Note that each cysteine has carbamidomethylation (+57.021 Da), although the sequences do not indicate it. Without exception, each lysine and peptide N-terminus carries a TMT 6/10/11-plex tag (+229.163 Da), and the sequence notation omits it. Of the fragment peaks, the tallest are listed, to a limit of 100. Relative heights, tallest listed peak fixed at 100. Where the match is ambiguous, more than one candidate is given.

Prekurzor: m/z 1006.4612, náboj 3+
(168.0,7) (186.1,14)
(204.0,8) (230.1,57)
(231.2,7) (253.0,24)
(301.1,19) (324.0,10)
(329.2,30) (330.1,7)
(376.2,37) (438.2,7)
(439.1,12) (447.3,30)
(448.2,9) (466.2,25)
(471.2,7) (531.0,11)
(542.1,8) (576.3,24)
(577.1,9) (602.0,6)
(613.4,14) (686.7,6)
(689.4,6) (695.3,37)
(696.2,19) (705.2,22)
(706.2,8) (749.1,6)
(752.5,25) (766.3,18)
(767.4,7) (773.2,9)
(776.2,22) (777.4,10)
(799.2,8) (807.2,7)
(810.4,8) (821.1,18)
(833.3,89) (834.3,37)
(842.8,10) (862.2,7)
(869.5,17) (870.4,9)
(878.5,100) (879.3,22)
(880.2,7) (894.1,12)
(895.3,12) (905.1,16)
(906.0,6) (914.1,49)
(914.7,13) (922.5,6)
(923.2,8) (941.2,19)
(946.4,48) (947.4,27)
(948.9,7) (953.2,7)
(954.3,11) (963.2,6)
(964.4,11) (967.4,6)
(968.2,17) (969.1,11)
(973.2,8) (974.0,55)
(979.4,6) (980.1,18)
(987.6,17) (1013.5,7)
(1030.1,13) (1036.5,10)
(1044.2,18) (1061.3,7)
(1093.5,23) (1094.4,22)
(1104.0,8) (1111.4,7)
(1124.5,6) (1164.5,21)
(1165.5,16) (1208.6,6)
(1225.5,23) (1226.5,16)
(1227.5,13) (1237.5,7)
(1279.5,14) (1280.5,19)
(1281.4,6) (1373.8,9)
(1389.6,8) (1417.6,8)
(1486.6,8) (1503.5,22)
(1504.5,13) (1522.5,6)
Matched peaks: y1 = 376.2 | y2 = 447.3 | y3 = 576.3 | y4 = 705.2 | y6 = 833.3 | y7 = 946.4 | y8 = 1093.5 | y9 = 1164.5 | y10 = 1279.5 | y15++ = 979.4 | b1 = 329.2 | b2 = 466.2 | b4 = 695.3 | b7 = 1061.3 | b7++ = 531.0 | b10 = 1486.6 | b15++ = 1036.5 | y16-H3PO4++ = 1013.5 | b9-H3PO4 = 1225.5 | b9-H3PO4++ = 613.4 | b11-H3PO4++ = 752.5 | b12-H3PO4++ = 821.1 | b13-H3PO4++ = 878.5 | b14-H3PO4++ = 914.1 | b15-H3PO4++ = 987.6 | b20-H3PO4++ = 1237.5 | a1 = 301.1 | a2 = 438.2 | b5 or y12++ = 766.3 | p-H3PO4+++ = 974.0 | y3 13C = 577.1 | b4 13C = 696.2 | y4 13C = 706.2 | y6 13C = 834.3 | y7 13C = 947.4 | y9 13C = 1165.5 | b9-H3PO4 13C = 1226.5
First choice: VHNDAQS[Phospho]FDYDHDAFLGAEEAK
Probability correct: 99%
Matched intensity: 57% | Bonds covered: 14 of 21 | Observed mass: 3016.362 Da

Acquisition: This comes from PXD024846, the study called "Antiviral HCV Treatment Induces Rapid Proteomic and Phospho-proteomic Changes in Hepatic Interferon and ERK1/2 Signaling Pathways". Origin (species): Homo sapiens. Recorded for this sample: material: liver biopsy; clinical group: chronic hepatitis C virus infection; treatment: before and after direct-acting antiviral therapy mixed in TMT plex. Mass spectrometer: Orbitrap Fusion. Expect fragment mass errors of up to 0.5 m/z.